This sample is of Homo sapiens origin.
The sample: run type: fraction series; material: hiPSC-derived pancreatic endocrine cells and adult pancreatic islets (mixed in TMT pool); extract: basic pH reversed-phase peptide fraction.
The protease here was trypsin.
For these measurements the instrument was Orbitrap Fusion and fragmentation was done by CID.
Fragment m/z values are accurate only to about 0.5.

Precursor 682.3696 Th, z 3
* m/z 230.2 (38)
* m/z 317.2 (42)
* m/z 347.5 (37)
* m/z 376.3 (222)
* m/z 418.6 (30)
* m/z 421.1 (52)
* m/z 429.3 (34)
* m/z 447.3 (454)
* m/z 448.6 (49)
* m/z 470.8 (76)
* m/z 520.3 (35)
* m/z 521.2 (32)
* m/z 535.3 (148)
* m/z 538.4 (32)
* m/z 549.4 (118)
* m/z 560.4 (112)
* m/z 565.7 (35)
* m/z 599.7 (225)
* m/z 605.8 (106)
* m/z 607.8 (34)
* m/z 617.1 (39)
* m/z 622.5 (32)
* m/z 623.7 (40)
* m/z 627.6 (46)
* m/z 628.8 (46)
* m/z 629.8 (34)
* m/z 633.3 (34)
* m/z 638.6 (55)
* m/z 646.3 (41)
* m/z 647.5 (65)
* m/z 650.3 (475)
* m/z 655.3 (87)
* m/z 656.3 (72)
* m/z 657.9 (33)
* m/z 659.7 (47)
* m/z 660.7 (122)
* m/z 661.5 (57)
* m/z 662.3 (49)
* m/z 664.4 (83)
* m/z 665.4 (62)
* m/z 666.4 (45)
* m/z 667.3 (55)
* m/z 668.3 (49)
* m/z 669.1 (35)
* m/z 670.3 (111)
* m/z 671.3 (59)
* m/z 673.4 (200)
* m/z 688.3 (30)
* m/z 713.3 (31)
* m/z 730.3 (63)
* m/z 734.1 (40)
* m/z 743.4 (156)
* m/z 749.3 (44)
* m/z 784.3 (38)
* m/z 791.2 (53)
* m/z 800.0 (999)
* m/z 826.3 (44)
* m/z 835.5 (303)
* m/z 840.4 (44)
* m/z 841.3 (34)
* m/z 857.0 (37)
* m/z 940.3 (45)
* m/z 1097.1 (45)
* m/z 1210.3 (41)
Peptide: [TMT6plex]-SPPDSPTDALM[Oxidation]QLAK[TMT6plex], 0.99
Modifications: a TMT 6/10/11-plex tag on the N-terminus, oxidation on M11 and a TMT 6/10/11-plex tag on K15 | Molecular formula: C83[13C]8H151N19[15N]2O29S | Theoretical neutral mass: 2044.0916 Da | Mass error: -2.3 ppm | Matched intensity: 45% | Protein match: Isoform 2 of Talin-1 (TLN1, Q9Y490-2) | Location: 676-690 | Species: Homo sapiens | Residues the ladder does not order: P2-S5, P6-A9, M11-Q12
Fragment ions: y1 (376.3) | y2 (447.3) | y3 (560.4) | y5 (835.5) | b1 (317.2) | b5 (713.3) | b9(2+) (549.4) | b10(2+) (605.8) | b12(2+) (743.4) | b13(2+) (800.0) | y2-H2O (429.3) | b11-H2O(2+) or y4-H2O (670.3)